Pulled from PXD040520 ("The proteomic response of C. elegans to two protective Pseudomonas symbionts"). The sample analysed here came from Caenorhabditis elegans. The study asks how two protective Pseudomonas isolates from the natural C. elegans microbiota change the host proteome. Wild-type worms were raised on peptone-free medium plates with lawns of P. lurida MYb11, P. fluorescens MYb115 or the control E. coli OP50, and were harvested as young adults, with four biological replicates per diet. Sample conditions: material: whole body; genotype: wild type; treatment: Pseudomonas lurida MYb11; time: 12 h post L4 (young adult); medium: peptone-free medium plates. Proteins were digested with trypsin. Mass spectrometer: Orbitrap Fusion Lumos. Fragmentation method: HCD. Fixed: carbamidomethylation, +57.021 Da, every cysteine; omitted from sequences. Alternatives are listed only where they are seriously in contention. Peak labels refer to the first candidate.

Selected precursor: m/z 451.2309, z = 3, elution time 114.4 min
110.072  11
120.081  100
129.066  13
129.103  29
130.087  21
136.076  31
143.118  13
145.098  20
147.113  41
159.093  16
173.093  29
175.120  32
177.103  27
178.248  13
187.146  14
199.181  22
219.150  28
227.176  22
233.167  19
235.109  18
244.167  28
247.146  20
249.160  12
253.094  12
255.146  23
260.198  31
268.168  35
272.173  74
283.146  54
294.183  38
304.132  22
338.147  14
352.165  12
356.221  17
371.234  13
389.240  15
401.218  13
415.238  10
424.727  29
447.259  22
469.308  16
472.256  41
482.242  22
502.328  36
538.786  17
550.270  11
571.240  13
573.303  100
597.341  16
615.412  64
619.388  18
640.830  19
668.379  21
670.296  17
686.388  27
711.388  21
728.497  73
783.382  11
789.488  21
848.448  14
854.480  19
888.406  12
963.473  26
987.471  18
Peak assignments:
| m/z | ion |
|---|---|
| 120.08 | F immonium |
| 147.11 | y1 |
| 294.18 | y2 |
| 424.73 | y7++ |
| 129.10 | y1-H2O |
| 963.47 | y8 |
| 482.24 | y8++ |
| 711.39 | y6 |
| 130.09 | y1-NH3 |
| 640.83 | y11++ |
| 538.79 | y9++ |
| 597.34 | y5 |
| 848.45 | y7 |
| 129.07 | b2 |
| 110.07 | H immonium |
Interpretation: AGFIDHNFGVFK
P(correct): 99%
Precursor mass error: -0.9 ppm
Intensity explained: 25%
Protein match: Ras-related GTP-binding protein C (ragc-1, G5EGB3)
Position in protein: 311-322
Probable co-eluting peptide: VFYASVLTAEPR/3 at m/z 451.58, with y1 175.12, b2 247.15, y2 272.17, y3 401.22, y4 472.26, y5 573.30, y6 686.39